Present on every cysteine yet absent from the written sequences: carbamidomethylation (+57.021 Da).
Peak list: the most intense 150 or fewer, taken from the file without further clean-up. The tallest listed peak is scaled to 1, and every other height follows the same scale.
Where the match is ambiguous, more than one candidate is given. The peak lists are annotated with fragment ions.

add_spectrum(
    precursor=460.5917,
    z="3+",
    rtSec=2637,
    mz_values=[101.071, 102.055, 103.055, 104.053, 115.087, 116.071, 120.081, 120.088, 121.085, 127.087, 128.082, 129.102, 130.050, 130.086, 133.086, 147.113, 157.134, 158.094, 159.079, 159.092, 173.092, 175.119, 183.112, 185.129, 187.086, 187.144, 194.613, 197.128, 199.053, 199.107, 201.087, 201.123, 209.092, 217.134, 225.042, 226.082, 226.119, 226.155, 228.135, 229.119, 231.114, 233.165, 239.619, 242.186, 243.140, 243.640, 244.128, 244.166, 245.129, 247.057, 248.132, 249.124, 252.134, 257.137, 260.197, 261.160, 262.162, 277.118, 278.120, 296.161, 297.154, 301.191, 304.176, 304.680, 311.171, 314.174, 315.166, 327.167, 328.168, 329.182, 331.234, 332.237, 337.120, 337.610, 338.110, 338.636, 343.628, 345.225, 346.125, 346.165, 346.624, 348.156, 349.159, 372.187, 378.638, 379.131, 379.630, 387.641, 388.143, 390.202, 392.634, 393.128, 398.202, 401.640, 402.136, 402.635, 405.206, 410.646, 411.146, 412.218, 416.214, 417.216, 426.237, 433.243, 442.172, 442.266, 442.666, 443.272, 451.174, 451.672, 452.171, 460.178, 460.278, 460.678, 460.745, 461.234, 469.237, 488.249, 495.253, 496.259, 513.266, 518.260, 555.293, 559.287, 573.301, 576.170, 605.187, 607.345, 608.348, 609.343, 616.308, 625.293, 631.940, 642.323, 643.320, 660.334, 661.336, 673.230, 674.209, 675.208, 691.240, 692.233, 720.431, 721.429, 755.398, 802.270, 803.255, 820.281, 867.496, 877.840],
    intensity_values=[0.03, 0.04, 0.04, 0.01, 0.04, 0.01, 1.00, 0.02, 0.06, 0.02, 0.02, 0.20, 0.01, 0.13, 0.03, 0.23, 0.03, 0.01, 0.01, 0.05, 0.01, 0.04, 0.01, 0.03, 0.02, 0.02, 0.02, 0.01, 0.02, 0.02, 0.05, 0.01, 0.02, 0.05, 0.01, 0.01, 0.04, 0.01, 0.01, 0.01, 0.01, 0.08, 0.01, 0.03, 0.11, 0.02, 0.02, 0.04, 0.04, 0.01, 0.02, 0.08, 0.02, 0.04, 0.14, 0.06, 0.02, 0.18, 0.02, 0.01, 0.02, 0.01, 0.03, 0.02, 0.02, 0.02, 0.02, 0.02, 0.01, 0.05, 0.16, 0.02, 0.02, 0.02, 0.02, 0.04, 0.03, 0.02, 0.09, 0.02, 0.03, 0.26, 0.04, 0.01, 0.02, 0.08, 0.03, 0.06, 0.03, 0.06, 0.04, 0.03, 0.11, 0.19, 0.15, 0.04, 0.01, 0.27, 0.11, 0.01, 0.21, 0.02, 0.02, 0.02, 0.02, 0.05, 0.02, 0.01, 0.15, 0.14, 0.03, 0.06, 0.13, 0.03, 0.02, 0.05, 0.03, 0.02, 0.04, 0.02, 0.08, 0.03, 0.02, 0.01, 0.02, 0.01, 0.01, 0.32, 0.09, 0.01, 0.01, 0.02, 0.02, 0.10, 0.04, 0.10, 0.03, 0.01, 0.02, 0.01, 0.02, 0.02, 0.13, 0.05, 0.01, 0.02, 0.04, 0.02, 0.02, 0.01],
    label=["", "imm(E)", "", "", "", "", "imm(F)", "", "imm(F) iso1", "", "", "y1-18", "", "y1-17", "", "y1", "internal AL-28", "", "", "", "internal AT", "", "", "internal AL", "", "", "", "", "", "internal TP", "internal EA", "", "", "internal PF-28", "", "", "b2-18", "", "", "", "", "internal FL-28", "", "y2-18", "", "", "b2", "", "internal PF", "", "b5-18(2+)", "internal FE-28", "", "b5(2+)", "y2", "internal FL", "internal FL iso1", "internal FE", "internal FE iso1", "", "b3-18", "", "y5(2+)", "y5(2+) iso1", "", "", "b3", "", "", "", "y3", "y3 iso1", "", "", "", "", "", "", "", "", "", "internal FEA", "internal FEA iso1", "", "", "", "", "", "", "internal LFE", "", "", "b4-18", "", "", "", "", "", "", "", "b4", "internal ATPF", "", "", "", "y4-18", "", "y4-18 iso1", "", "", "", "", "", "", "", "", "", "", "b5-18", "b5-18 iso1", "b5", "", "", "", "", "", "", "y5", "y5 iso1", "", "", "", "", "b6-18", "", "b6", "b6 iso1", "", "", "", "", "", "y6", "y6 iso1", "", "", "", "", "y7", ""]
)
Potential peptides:
  DKATPFLFEALK	0.99
Molecular formula: C66H102N14O18
Theoretical neutral mass: 1378.7497 Da
Precursor error: +2.6 ppm
Share of listed intensity explained: 57%
Bonds covered: 9 of 11
Protein: GDH/6PGL endoplasmic bifunctional protein (LOC106582765, A0A1S3P282)
Residues: 79-90
Organism: Salmo salar
Neutral mass: 1378.753 Da
Order not fixed by the main ion series: D1-K2, F8-E9

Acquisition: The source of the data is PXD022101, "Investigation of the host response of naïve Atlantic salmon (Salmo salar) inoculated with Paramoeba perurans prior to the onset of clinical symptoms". Material from Salmo salar was analysed. Recorded for this sample: material: blood serum. Protein digestion was performed with trypsin. Which instrument and fragmentation? Q Exactive and HCD.